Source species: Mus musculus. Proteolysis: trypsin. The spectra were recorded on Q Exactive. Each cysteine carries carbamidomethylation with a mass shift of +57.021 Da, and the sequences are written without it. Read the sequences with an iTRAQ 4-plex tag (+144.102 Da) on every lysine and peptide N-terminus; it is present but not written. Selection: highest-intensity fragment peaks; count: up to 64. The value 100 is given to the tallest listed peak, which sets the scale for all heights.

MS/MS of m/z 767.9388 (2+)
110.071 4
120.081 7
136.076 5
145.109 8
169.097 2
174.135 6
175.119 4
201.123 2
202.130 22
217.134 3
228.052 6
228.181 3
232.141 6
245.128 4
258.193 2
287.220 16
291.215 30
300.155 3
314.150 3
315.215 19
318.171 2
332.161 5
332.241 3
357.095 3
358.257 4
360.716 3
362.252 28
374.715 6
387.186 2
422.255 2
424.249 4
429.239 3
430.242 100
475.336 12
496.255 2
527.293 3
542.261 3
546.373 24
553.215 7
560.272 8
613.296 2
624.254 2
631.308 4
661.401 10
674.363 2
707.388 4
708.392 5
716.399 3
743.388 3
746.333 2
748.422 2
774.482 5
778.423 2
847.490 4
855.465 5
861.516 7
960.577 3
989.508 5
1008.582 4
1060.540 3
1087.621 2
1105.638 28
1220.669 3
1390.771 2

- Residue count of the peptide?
  12 residues.

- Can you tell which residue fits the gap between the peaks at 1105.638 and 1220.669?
  For a gap of 115.031, the match is aspartate (D), with residue mass 115.027.

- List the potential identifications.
  GIDPFSLDALAK
Estimated confidence: confident, 99%

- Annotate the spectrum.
  120.081 imm. F, 145.109 whole tag, 174.135 a1, 201.123 int(SL), 202.130 b1, 217.134 int(PF-CO), 245.128 int(PF), 287.220 a2, 291.215 y1, 300.155 int(LDA), 314.150 int(PFS-H2O), 315.215 b2, 332.161 int(PFS), 362.252 y2, 387.186 int(SLDA), 422.255 y7-H2O^2, 430.242 b3, 475.336 y3, 527.293 b4, 546.373 y4, 560.272 int(PFSLD), 631.308 int(PFSLDA), 661.401 y5, 674.363 b5, 743.388 b6-H2O, 774.482 y6, 861.516 y7, 989.508 b8, 1008.582 y8, 1060.540 b9, 1087.621 y9-H2O, 1105.638 y9, 1220.669 y10

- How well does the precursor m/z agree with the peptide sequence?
  Error in ppm: -1.0 (calculated m/z 767.9396).

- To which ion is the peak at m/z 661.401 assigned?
  m/z 661.401 is assigned as y5, that is, the last 5 residues (DALAK), charge 1+.

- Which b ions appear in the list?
  b1, b2, b3, b4, b5, b8 and b9.

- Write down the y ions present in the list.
  y1, y2, y3, y4, y5, y6, y7, y8, y9 and y10.